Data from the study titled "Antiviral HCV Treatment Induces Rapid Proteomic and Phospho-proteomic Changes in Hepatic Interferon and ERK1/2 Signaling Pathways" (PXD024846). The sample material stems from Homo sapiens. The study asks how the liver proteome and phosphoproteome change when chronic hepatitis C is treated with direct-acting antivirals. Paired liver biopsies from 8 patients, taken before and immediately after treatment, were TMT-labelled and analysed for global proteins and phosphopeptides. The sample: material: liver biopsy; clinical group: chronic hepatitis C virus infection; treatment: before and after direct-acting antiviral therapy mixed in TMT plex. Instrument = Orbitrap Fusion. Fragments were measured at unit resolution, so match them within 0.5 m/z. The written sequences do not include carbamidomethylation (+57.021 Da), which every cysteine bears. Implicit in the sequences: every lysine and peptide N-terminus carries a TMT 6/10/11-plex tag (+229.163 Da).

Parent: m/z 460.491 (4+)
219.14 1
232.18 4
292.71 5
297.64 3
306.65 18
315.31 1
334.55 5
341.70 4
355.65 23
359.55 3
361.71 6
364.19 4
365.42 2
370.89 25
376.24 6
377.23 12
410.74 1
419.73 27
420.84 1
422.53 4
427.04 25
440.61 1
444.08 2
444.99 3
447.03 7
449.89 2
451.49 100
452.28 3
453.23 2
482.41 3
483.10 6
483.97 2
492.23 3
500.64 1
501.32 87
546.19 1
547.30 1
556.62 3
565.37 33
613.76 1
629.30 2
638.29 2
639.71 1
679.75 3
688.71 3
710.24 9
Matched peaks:
* 376.24 = y1 +K
* 232.18 = y2^2 +S
* 501.32 = y7^2
* 565.37 = y8^2 +Q
* 377.23 = y8^3
* 710.24 = b4
* 355.65 = b4^2
* 306.65 = b4-98^2
* 370.89 = b5-98^2
ID: SS[+79.9663]PEQPRPSTSK
Conf.: fair
Lower-ranked matches: S[+79.9663]SPEQPRPSTSK (speculative)
Protein: Protein PML (PML, P29590); Taxon: Homo sapiens; Measured neutral mass: 1837.935 Da